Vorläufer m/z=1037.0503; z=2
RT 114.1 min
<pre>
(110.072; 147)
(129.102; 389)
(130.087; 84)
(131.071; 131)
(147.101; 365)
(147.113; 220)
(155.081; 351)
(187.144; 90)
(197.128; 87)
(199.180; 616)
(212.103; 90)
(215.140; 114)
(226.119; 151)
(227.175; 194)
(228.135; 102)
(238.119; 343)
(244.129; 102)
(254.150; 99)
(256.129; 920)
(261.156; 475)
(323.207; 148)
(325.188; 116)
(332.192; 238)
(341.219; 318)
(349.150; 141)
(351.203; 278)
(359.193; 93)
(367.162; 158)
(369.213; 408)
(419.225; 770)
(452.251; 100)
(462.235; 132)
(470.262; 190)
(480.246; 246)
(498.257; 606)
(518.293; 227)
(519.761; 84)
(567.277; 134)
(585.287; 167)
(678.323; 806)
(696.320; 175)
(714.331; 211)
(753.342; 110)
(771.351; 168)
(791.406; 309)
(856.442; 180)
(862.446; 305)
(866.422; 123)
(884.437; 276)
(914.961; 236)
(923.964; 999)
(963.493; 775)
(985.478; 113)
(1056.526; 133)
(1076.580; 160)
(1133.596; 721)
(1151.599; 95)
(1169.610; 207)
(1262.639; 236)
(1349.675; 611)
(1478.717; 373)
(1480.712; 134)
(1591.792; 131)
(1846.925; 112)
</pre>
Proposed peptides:
#1 LIPGTLESEGITAIC[Carbamidomethyl]VSANK 0.99
Modified residues: carbamidomethylation on C15
Formula: C89H153N23O31S
Bonds covered: 16 of 19
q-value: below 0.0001
Protein match: Uncharacterized protein (CHLRE_04g217914v5, A0A2K3DTF4)
Neutral mass: 2072.086 Da
Residues whose order the peaks leave open: P3-T5
Explained peaks: 147.11 = y1, 261.16 = y2, 332.19 = y3, 419.23 = y4, 518.29 = y5, 678.32 = y6, 791.41 = y7, 862.45 = y8, 963.49 = y9, 1076.58 = y10, 1133.60 = y11, 1262.64 = y12, 1349.68 = y13, 1478.72 = y14, 1591.79 = y15, 1846.93 = y18, 923.96 = y18^2+, 227.18 = b2, 129.10 = y1-H2O, 130.09 = y1-NH3, 244.13 = y2-NH3, 914.96 = y18-H2O^2+, 199.18 = a2, 155.08 = int PG, 187.14 = int TL-CO, 197.13 = int TL-H2O, 215.14 = int TL, 238.12 = int PGT-H2O, 256.13 = int PGT, 369.21 = int IPGT, 498.26 = int PGTLE, 585.29 = int PGTLES

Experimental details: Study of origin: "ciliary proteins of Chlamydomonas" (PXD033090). The biological material was derived from Chlamydomonas reinhardtii. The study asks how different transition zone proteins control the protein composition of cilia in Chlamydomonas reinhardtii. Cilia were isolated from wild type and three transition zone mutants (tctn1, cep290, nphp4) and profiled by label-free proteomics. Recorded for this sample: strain: 21gr (CC-1690, mt+); genotype: wild type; material: cilia. Digestion enzyme: trypsin. MS2 spectra: HCD, acquired on Q Exactive HF.